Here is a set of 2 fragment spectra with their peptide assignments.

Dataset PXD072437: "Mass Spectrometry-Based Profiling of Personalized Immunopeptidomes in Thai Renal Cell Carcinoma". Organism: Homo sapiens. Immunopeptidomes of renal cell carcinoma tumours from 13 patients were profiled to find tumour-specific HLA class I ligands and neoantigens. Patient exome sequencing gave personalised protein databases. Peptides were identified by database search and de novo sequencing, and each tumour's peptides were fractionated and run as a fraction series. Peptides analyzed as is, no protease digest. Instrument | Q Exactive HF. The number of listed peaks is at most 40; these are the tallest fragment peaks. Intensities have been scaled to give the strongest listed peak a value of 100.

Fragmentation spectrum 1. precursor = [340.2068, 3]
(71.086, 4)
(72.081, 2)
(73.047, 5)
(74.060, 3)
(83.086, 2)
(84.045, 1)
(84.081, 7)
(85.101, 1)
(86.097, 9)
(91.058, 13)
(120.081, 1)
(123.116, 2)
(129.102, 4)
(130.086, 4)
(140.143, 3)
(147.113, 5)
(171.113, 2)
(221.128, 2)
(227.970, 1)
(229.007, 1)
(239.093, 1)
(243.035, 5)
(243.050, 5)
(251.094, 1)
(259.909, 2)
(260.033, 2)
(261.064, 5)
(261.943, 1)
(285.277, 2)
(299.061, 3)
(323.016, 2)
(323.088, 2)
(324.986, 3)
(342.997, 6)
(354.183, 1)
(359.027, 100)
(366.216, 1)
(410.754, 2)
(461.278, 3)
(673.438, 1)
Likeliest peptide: PTFGRSILK, fairly high
PTMs: none
Chemical formula: C47H79N13O12
Calculated monoisotopic mass: 1017.5971 Da
Error: +1.4 ppm
Protein match: Tight junction protein 2 (TJP2, Q9UDY2)
Protein positions: 1043-1051
Organism: Homo sapiens
Stretches of unproven order: G4-L8
Explained peaks:
- 86.10: imm(L/I)
- 84.08: imm(K-NH3)
- 147.11: y1
- 129.10: y1-H2O
- 130.09: y1-NH3
- 461.28: y8++
- 74.06: y1++
- 410.75: y7++
- 171.11: a2
- 120.08: imm(F)
- 673.44: y6

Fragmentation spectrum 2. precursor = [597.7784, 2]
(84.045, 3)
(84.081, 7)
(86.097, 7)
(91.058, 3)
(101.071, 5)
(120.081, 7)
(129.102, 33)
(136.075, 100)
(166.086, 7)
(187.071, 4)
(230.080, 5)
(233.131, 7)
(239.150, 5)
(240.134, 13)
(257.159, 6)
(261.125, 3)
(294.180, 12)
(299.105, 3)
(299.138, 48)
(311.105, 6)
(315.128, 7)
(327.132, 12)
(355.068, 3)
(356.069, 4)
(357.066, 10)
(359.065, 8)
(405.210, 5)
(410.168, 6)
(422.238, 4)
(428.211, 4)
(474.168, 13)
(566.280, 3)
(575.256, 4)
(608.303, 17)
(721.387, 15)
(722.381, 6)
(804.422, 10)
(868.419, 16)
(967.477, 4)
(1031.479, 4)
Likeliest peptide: YYM[Oxidation]IGEQKF, high
PTMs: oxidation on M3
Chemical formula: C56H79N11O16S
Calculated monoisotopic mass: 1193.5427 Da
Error: -0.4 ppm
Protein match: Nicotinamide N-methyltransferase (NNMT, P40261)
Protein positions: 203-211
Organism: Homo sapiens
Stretches of unproven order: G5-E6
Explained peaks:
- 136.08: imm(Y)
- 299.14: a2
- 608.30: y5
- 868.42: y7
- 721.39: y6
- 474.17: b3
- 327.13: b2
- 294.18: y2
- 804.42: y7-CH4SO
- 166.09: y1
- 86.10: imm(L/I)
- 233.13: internal M[Oxidation]I-CO
- 120.08: imm(F)
- 84.08: imm(K-NH3)
- 315.13: internal GEQ
- 257.16: internal QK
- 410.17: b3-CH4SO
- 311.11: internal YM[Oxidation]
- 405.21: y3-NH3
- 101.07: imm(Q)
- 422.24: y3
- 428.21: internal IGEQ
- 1031.48: y8
- 187.07: internal GE
- 261.13: internal M[Oxidation]I
- 84.05: imm(E-H2O)